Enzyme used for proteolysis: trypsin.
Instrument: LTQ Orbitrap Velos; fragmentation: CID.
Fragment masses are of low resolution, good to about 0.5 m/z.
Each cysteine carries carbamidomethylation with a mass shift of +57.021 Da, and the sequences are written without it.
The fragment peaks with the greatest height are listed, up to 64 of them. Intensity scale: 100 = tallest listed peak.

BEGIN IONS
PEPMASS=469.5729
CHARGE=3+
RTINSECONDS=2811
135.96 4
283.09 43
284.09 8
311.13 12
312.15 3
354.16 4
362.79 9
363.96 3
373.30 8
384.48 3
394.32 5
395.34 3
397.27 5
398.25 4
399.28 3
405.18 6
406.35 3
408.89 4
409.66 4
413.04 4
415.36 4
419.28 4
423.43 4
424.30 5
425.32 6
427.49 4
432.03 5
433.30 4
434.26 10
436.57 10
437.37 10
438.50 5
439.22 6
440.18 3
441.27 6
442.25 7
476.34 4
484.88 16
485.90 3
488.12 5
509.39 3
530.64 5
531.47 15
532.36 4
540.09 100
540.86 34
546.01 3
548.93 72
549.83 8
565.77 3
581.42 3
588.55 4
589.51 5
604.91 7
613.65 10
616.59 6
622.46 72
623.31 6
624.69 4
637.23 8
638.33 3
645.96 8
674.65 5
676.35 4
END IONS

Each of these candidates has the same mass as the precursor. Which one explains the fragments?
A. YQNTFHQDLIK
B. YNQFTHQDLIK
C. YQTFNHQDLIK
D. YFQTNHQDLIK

It's D: YFQTNHQDLIK. The number of matched b and y ions is 5 for A, 7 for B, 6 for C and 10 for D.

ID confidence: 0.99
Peak labels:
540.09  b4
548.93  y9 2+
622.46  y10 2+
283.09  a2
484.88  y8 2+
311.13  b2
613.65  y10-H2O 2+ or y10-NH3 2+
434.26  y7 2+
637.23  b5-NH3
373.30  y3
439.22  b3
638.33  b5-NH3 isotope